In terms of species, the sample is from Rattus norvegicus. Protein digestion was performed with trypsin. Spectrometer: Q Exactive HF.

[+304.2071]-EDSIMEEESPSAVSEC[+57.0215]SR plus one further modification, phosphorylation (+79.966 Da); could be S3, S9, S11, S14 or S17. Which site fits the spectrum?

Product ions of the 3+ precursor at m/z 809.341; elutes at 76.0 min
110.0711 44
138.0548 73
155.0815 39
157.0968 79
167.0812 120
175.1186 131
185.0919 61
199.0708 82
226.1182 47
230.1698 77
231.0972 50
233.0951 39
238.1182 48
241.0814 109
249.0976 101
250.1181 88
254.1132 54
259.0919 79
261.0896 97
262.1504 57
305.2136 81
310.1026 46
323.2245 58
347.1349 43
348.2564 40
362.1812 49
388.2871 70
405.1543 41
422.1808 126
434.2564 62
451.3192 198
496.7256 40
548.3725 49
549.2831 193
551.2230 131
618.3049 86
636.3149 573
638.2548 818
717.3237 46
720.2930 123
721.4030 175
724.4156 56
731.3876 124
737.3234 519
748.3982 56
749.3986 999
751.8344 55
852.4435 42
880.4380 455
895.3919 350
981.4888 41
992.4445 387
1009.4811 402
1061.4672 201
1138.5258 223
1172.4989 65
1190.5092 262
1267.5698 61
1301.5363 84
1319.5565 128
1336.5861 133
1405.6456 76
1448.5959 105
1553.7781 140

Modification at S9 explains y9 2+ at 496.7256, y8 at 895.3919 and y9 at 992.4445; modification at S11 does not. When tested against y5 at 638.2548, y6 at 737.3234 and y9 at 992.4445, the placement at S9 holds and the placement at S14 does not. S9, not S3, is consistent with b3 at 636.3149, b4 at 749.3986 and b5 at 880.4380. The modified residue is S9: [+304.2071]-EDSIMEEES[+79.9663]PSAVSEC[+57.0215]SR.

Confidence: 99%
Peak assignments: 749.3986 = b4, 638.2548 = y5, 636.3149 = b3, 737.3234 = y6, 880.4380 = b5, 1009.4811 = b6, 992.4445 = y9, 895.3919 = y8, 1190.5092 = y11-H3PO4, 1138.5258 = b7, 1061.4672 = y10-H3PO4, 549.2831 = b2, 721.4030 = a4, 1336.5861 = b9-H3PO4, 175.1186 = y1, 551.2230 = y4, 1319.5565 = y12-H3PO4, 422.1808 = y3, 731.3876 = b4-H2O, 720.2930 = y6-NH3, 167.0812 = PS-H2O internal, 241.0814 = EE-H2O internal, 1448.5959 = y13-H3PO4, 261.0896 = ME internal, 618.3049 = b3-H2O, 305.2136 = cleaved tag, 157.0968 = PS-CO internal, 259.0919 = EE internal, 434.2564 = b1, 185.0919 = PS internal, 1267.5698 = b8, 262.1504 = y2, 231.0972 = EE-CO internal, 852.4435 = a5, 405.1543 = y3-NH3, 981.4888 = a6, 496.7256 = y9 2+, 233.0951 = ME-CO internal